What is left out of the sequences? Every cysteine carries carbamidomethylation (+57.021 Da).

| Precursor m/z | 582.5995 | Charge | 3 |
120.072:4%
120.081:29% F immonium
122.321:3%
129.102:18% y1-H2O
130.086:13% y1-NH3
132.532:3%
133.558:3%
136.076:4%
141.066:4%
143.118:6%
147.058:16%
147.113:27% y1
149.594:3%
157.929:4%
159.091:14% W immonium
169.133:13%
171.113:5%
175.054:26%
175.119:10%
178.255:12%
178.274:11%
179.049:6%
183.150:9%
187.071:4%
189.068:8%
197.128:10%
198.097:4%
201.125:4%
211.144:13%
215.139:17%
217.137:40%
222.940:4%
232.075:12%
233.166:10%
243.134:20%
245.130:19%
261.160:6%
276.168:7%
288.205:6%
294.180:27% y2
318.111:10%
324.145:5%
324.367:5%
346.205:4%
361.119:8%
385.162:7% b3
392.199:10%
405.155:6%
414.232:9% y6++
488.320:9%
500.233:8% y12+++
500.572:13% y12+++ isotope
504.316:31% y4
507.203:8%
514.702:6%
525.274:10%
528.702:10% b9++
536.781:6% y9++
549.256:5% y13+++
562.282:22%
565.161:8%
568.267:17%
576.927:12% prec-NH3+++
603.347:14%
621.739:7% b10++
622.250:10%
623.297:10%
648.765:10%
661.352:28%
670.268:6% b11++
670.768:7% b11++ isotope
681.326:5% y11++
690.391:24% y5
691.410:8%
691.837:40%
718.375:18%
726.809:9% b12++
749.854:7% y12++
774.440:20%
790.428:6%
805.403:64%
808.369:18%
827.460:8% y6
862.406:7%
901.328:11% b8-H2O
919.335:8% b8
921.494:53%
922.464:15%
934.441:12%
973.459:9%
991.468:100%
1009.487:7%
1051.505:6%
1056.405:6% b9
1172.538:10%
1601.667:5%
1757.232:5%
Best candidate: [Carbamyl]-GFHCESSAHWPIFK
Confidence in the match: likely

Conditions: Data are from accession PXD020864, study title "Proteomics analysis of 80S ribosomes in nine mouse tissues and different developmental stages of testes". The sample was obtained from Mus musculus. Sample conditions: material: liver; time: adult; extract: 80S ribosome (monosome) proteins. enzyme=trypsin. Peptides were fragmented with HCD and the spectra were recorded on Orbitrap Fusion Lumos.